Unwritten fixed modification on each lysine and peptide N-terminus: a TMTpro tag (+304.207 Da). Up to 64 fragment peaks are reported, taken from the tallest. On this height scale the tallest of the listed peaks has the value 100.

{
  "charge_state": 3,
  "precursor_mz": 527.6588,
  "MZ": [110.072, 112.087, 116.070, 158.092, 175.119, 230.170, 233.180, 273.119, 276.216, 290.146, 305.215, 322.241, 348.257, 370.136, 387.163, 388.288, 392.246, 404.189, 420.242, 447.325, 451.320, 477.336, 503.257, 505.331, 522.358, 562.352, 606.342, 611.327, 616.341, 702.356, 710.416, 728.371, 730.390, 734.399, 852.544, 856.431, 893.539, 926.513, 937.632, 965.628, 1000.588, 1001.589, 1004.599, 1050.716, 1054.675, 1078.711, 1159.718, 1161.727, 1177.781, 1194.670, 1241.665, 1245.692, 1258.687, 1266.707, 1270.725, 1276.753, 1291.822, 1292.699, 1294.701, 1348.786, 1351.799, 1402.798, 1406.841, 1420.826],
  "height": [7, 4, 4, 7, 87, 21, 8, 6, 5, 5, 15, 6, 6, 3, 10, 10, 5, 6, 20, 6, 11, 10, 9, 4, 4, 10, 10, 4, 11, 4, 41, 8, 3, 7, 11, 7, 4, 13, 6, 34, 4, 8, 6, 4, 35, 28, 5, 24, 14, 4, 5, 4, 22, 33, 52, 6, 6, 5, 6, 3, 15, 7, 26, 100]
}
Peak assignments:
ion	m/z
y1	175.119
y2	290.146
y3	404.189
y4	503.257
y5	616.341
y7	1161.727
b1	420.242
b2	852.544
b3	965.628
b4	1078.711
b5	1177.781
b6	1291.822
b7	1406.841
y1-NH3	158.092
y2-NH3	273.119
y3-NH3	387.163
a1	392.246
a3	937.632
a4	1050.716
imm(R-NH3)	112.087
whole tag	305.215
Putative IDs:
1. DKIIVNDR (prob. 99%)
Monoisotopic mass: 1579.9543 Da
Mass error: +0.2 ppm
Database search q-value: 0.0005
From protein: RNA-splicing ligase RtcB homolog (Rtcb, Q99LF4)
Location: 284-291
Taxon: Mus musculus
Neutral mass: 1579.955 Da
Order taken from the database: none

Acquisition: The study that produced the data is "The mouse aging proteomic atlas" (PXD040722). The sample was obtained from Mus musculus. The sample: strain: C57BL/6J; genotype: wild type; mixed in run: ages 6, 15, 24 and 30 months. The peptides come from proteins digested with trypsin. Mass spectrometer used: Orbitrap Fusion Lumos.